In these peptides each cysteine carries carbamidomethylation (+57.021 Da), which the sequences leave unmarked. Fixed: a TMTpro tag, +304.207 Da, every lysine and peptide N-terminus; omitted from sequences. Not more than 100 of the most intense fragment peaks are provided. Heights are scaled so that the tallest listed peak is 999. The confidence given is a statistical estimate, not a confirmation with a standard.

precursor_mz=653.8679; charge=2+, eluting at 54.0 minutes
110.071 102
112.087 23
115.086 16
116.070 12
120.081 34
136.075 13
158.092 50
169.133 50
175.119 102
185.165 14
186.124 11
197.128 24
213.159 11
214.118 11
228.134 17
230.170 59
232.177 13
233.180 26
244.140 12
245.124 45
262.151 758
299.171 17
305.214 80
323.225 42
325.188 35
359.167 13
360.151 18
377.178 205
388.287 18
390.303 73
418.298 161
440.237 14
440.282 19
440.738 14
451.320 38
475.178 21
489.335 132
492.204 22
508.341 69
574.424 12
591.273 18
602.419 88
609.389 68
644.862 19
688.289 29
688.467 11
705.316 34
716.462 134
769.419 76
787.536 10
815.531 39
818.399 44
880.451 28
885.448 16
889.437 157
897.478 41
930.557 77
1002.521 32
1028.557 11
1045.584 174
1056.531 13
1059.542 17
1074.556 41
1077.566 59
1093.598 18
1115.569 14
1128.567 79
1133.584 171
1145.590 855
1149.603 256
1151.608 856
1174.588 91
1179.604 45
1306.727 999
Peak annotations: 175.119 [y1] | 262.151 [y2] | 377.178 [y3] | 492.204 [y4] | 591.273 [y5] | 705.316 [y6] | 818.399 [y7] | 889.437 [y8] | 418.298 [b1] | 489.335 [b2] | 602.419 [b3] | 716.462 [b4] | 815.531 [b5] | 930.557 [b6] | 1045.584 [b7] | 158.092 [y1-NH3] | 244.140 [y2-H2O] | 245.124 [y2-NH3] | 359.167 [y3-H2O] | 360.151 [y3-NH3] | 475.178 [y4-NH3] | 688.289 [y6-NH3] | 1028.557 [b7-NH3] | 390.303 [a1] | 574.424 [a3] | 688.467 [a4] | 787.536 [a5] | 644.862 [precursor-H2O^2] | 1306.727 [precursor] | 299.171 [int. ALN] | 112.087 [immonium R-NH3] | 305.214 [tag ion]
Leading candidate: IALNVDDSR
Posterior probability: 0.99
PTMs: only the fixed ones; Molecular formula: C49[13C]7H96N14[15N]2O19; Theoretical neutral mass: 1305.7213 Da; Intensity explained: 51%; Protein: Protein kinase C epsilon type (Prkce, P09216); Residues: 42-50; Taxon: Rattus norvegicus; Neutral mass: 1305.721 Da; Peptide ends: one end was not made by the enzyme; Order not shown by the fragments: none

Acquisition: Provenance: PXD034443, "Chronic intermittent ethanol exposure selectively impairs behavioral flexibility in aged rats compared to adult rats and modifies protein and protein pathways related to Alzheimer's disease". The sample was obtained from Rattus norvegicus. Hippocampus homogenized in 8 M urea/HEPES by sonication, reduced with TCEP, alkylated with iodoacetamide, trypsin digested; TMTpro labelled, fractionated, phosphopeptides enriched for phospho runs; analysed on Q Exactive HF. Experimental condition: material: hippocampus; time: young adult (8 weeks old at start); tmt mix: ethanol gavage and water gavage rats; fraction: 24. The sample was digested using trypsin. For these measurements the instrument was Q Exactive HF.